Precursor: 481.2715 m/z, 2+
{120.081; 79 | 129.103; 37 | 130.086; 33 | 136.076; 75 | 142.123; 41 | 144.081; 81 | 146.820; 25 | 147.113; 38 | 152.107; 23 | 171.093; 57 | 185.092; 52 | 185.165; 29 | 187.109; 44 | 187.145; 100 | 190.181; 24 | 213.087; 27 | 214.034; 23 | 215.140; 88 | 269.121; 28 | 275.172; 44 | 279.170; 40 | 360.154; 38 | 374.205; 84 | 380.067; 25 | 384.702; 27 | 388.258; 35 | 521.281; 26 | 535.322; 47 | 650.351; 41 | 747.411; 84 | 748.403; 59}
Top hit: LTPDFIAGK
Confidence in the match: confident
Not ruled out: none
Chemical formula: C45H72N10O13; Calculated mass: 960.5280 Da; Mass error: +0.4 ppm; Intensity explained: 60%; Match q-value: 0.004; Protein: Calcium-activated chloride channel regulator 1 (CLCA1, A8K7I4); Residues: 134-142; Peptide ends: one end was not made by the enzyme; Residues whose order the peaks leave open: L1-T2, A7-G8
Assignments: immonium F 120.081 | y1-H2O 129.103 | y1-NH3 130.086 | y1 147.113 | internal PD-CO 185.092 | y2-NH3 187.109 | a2 187.145 | internal PD 213.087 | b2 215.140 | y3 275.172 | internal PDF 360.154 | y7 2+ 374.205 | y4 388.258 | y5 535.322 | y6 650.351 | y7 747.411

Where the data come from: The sample analysed here came from Homo sapiens. enzyme=trypsin. The fragmentation method was HCD, and the measurements were made on Orbitrap Exploris 480.